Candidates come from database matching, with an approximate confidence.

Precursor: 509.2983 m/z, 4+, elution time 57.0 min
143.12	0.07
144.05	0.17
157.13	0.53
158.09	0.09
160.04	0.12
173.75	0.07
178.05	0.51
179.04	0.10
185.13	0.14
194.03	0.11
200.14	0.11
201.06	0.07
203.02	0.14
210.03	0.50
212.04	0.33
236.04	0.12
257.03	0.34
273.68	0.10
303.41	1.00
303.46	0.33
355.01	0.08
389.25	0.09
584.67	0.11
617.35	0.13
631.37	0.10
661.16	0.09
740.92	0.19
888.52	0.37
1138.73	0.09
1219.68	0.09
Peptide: ALVAAKIDNHIEKELLTR
Confidence: highly likely
Runners-up: none in contention
Modified residues: none; Formula: C90H156N26O27; Monoisotopic mass: 2033.1633 Da; Species: Drosophila virilis; Measured neutral mass: 2033.164 Da; Stretches of unproven order: A1-L2, V3-K6, I7-I11, E12-K13, E14-L15, L16-R18
Ions assigned:
a2: 157.13
y7: 888.52
y12^2: 740.92
b2: 185.13
y16^3: 617.35
y5: 631.37
y1-NH3: 158.09
y3: 389.25

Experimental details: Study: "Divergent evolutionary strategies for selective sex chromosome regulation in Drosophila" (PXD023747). The sample is from Drosophila virilis. The study asks how the dosage compensation complex selects X-chromosome binding sites in Drosophila virilis compared with D. melanogaster. FLAG-tagged virilis MSL2 was affinity-purified and its interacting proteins identified by label-free mass spectrometry against FLAG-only control pull-downs, with 4 biological replicates each. Conditions of this sample: treatment: FLAG pull-down of MSL2vir-FLAG; extract: anti-FLAG affinity purification, on-bead tryptic digest. Protein digestion was performed with trypsin. Acquired on Q Exactive HF with HCD.